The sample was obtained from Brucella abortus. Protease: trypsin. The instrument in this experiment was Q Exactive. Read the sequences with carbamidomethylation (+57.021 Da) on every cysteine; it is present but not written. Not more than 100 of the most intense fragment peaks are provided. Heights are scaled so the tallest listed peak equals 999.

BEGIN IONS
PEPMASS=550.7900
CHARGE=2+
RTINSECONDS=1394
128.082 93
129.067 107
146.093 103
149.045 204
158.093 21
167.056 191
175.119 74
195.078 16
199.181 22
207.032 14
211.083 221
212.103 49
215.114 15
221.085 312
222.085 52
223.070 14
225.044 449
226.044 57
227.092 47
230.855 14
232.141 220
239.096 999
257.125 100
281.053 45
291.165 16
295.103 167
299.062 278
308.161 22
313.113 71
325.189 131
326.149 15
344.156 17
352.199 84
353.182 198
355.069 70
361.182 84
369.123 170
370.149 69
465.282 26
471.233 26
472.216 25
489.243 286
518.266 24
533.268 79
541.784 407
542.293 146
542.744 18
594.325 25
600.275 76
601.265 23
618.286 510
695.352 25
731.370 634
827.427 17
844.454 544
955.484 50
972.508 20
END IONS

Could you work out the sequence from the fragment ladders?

Since the precursor at m/z 550.7900 has charge 2+, its neutral mass is 1099.565 Da.

y series (read from the C-terminus; start 19.018, water plus a proton):
y1 175.119: +156.101 = R
y2 232.141: +57.022 = G
y3 361.182: +129.041 = E
y4 489.243: +128.061 = Q
y5 618.286: +129.043 = E
y6 731.370: +113.084 = L/I
y7 844.454: +113.084 = L/I
y8 972.508: +128.054 = Q
Between the last y ion and the whole peptide (MH+): 128.06 = Q

The peptide QQILEQEGR is the match, with a theoretical mass of 1099.562 Da. The mass differences alone cannot distinguish L from I.

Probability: 99%
Interpreted peaks: y1-17 at 158.093 | y1 at 175.119 | y2-17 at 215.114 | y2 at 232.141 | b2 at 257.125 | y3-17 at 344.156 | b3-18 at 352.199 | b3-17 at 353.182 | y3 at 361.182 | b4-18 at 465.282 | y4-18 at 471.233 | y4-17 at 472.216 | y4 at 489.243 | p-18(2+) at 541.784 | b5-18 at 594.325 | y5-18 at 600.275 | y5-17 at 601.265 | y5 at 618.286 | y6 at 731.370 | y7-17 at 827.427 | y7 at 844.454 | y8-17 at 955.484 | y8 at 972.508